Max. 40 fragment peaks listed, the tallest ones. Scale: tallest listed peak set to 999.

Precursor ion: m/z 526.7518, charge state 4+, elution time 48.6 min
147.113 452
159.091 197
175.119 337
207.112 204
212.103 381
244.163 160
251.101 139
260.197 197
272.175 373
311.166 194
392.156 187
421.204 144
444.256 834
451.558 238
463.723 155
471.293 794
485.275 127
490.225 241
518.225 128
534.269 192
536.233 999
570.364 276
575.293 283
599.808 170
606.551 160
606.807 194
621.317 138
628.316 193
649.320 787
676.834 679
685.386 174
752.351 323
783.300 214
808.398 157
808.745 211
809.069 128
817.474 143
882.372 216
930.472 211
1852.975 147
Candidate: KYEDICPSTHNMDVPNIK [99%]
Modifications: none
Elemental formula: C90H142N24O30S2
Monoisotopic mass: 2102.9765 Da
Share of listed intensity explained: 49%
Bonds covered: 11 of 17
Peak assignments: [(147.113, "y1"), (212.103, "internal PN"), (260.197, "y2"), (421.204, "b3"), (451.558, "y12+++"), (471.293, "y4"), (518.225, "b4-H2O"), (534.269, "y9++"), (536.233, "b4"), (570.364, "y5"), (649.320, "b5"), (676.834, "y12++"), (685.386, "y6"), (930.472, "y8")]

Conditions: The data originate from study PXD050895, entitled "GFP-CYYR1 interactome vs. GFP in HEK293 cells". Sampled organism(s): Homo sapiens. Sample conditions: strain: HEK293; material: cell lysate; extract: GFP-Trap affinity pull-down. Digestion protease: trypsin. Measured on Q Exactive HF-X (HCD).